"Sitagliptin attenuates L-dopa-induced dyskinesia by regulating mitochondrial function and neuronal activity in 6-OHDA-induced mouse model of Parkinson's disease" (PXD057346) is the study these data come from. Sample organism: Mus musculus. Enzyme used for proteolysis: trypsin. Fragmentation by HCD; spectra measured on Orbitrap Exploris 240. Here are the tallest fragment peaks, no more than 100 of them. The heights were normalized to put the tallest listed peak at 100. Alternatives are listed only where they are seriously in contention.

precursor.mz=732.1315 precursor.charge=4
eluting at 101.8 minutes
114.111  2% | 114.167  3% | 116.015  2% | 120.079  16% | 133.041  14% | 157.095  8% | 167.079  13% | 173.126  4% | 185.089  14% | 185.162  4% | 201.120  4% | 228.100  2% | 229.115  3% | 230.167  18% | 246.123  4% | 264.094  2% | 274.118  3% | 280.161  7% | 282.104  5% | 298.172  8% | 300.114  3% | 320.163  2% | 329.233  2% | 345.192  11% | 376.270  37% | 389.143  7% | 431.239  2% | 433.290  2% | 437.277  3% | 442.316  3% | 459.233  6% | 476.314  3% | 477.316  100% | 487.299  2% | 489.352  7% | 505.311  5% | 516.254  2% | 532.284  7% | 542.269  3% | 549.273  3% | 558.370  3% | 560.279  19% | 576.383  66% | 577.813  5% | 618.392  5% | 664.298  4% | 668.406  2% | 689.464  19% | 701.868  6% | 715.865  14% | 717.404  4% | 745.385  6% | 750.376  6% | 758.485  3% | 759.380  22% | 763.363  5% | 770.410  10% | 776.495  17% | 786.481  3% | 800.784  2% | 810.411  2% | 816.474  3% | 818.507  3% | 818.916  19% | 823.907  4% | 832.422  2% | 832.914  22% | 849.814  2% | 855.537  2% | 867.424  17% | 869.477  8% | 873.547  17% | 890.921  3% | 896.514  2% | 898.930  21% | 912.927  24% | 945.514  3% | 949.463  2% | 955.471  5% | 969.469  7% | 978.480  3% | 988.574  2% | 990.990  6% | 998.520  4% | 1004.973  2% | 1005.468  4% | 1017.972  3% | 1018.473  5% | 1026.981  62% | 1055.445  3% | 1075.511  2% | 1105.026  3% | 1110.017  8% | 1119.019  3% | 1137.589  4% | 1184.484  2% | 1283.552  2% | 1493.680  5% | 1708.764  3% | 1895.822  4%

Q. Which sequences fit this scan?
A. (tmt)-DNTPLVERFESFC(cam)LDPSLVTK(tmt) - 99%

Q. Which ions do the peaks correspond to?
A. 120.08 -> imm. F; 133.04 -> imm. C(cam); 157.10 -> internal PS-28; 167.08 -> internal PS-18; 173.13 -> internal SL-28; 185.09 -> internal PS; 201.12 -> internal SL; 229.12 -> internal VE; 230.17 -> intact tag; 246.12 -> internal C(cam)L-28; 274.12 -> internal C(cam)L; 280.16 -> internal PSL-18; 282.10 -> internal DPS-18; 298.17 -> internal PSL; 300.11 -> internal DPS; 345.19 -> b1; 376.27 -> y1; 389.14 -> internal C(cam)LD; 431.24 -> a2; 437.28 -> y6^2; 459.23 -> b2; 477.32 -> y2; 532.28 -> a3; 542.27 -> b3-18; 558.37 -> y3-18; 560.28 -> b3; 576.38 -> y3; 577.81 -> b8^2; 689.46 -> y4; 715.87 -> b10^2; 750.38 -> b11-18^2; 758.49 -> y5-18; 759.38 -> b11^2; 770.41 -> b5; 776.50 -> y5; 823.91 -> b12-18^2; 832.91 -> b12^2; 855.54 -> y6-18; 869.48 -> b6; 873.55 -> y6; 912.93 -> b13^2; 969.47 -> b14^2; 988.57 -> y7; 998.52 -> b7; 1017.97 -> b15-18^2; 1018.47 -> b15-17^2; 1026.98 -> b15^2; 1075.51 -> b16^2; 1110.02 -> b17-18^2; 1119.02 -> b17^2; 1137.59 -> b8-17

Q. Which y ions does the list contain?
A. y1, y2, y3, y4, y5, y6 and y7.

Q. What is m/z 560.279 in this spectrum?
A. mz=560.279; ion=b3; description=the first 3 residues (DNT), charge 1+

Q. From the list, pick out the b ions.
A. b1, b2, b3, b5, b6, b7, b8, b10, b11, b12, b13, b14, b15, b16 and b17.

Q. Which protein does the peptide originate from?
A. Signal recognition particle subunit SRP68 (Srp68, Q8BMA6), residues 548 to 568.